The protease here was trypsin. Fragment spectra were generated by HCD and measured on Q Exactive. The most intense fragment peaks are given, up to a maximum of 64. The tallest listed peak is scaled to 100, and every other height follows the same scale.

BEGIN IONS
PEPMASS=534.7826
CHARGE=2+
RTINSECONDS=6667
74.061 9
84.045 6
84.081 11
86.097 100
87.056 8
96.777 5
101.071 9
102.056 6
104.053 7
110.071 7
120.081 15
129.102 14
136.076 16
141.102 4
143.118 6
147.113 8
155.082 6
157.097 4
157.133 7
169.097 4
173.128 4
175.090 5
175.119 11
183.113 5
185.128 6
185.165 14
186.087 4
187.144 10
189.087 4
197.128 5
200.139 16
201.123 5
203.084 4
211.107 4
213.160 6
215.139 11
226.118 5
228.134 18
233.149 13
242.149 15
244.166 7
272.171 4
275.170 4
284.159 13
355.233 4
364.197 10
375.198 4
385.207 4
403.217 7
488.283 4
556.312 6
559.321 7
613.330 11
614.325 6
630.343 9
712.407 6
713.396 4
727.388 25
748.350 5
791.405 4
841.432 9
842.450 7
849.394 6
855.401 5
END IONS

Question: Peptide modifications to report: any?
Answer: No, none to report.

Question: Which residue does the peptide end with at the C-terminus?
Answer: Residue: arginine (R).

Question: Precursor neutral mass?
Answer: 1067.551 Da [(m/z − 1.00728) × 2].

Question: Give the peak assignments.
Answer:
- imm L/I, 86.097
- y6, 727.388
- b2, 228.134
- a2, 200.139
- imm F, 120.081
- y1, 175.119
- y6++, 364.197
- y5, 630.343
- y7, 841.432
- a1, 87.056
- y2, 272.171
- b2-NH3, 211.107

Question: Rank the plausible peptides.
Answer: NLNPPFNPR [probable]

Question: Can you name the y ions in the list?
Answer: y1, y2, y5, y6 and y7.

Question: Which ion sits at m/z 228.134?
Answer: The identity of the m/z 228.134 peak is b2: the first 2 residues (NL), charge 1+.

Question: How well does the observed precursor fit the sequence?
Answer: The mass error is -0.5 ppm, as the calculated m/z is 534.7829.